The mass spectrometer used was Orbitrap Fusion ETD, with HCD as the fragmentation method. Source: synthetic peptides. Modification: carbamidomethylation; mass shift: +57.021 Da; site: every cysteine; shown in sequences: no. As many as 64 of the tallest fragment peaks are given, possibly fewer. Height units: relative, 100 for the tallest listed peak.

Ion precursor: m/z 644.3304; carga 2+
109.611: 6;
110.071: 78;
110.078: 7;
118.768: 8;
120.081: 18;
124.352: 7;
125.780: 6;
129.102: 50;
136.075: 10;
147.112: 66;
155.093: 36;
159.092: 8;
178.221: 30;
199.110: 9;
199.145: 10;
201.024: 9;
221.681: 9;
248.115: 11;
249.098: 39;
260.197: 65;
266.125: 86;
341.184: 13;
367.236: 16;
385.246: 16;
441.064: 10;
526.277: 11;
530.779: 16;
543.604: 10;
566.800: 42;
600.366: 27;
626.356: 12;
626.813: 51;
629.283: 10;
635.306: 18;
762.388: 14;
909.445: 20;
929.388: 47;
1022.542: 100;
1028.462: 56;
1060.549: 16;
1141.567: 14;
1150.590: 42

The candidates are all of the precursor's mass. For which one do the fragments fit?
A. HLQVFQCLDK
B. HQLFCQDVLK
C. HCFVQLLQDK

B, HQLFCQDVLK. Counting the matched b and y ions gives 4 for A, 10 for B and 3 for C.

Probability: 99%
Peak annotations:
147.112  y1
260.197  y2
762.388  y6
909.445  y7
1022.542  y8
1150.590  y9
266.125  b2
526.277  b4
929.388  b7
1028.462  b8
129.102  y1-H2O
566.800  y9-H2O++
248.115  b2-H2O
249.098  b2-NH3
110.071  Imm-H
120.081  Imm-F